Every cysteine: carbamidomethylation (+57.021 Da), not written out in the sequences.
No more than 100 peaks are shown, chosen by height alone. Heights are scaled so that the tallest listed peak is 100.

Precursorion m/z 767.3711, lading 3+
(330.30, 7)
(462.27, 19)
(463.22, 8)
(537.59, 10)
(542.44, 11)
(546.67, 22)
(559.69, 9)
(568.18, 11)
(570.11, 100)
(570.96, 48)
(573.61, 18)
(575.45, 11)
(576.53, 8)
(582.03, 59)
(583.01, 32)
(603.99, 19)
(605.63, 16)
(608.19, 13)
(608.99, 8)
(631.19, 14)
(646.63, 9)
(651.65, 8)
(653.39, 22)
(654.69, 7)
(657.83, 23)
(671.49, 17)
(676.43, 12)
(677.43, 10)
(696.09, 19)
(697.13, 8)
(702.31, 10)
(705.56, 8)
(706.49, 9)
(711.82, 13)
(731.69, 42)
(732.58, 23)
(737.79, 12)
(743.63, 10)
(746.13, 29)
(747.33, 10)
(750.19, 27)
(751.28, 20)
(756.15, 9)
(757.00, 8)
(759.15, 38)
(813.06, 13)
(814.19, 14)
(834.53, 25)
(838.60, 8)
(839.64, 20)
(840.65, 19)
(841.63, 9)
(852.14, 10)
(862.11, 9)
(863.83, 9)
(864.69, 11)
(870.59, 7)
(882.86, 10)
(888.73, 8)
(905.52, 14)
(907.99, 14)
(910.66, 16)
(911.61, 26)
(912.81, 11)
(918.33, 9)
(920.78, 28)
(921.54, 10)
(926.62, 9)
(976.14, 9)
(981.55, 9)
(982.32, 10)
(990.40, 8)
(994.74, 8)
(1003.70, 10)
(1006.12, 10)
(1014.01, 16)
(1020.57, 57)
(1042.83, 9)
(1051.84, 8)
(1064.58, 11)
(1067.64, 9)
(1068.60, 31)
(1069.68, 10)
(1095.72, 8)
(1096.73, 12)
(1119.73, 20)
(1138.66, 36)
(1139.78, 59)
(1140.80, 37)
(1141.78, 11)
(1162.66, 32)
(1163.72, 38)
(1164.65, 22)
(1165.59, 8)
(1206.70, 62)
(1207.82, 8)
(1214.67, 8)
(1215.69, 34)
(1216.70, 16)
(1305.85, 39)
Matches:
1) AN(+0.98)SGHPGLPMGAAPMAYTLWTR [moderate, 75%]
2) other [very low, 25%]
Peak annotations: 462.27 = y3; 463.22 = y3 13C; 546.67 = b12 2+; 570.11 = y9 2+; 575.45 = y4; 582.03 = b13 2+; 676.43 = y5; 696.09 = b15 2+; 705.56 = y20 3+; 731.69 = b16 2+; 813.06 = b17 2+; 839.64 = y6; 863.83 = b18 2+; 910.66 = y7; 1014.01 = y19 2+; 1020.57 = b11; 1138.66 = y9; 1162.66 = b13

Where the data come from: Derived from Staphylococcus aureus subsp. aureus str. Newman. The peptides come from proteins digested with trypsin. Precursor fragmentation: CID. Low-resolution MS/MS; allow 0.5 m/z on fragment masses.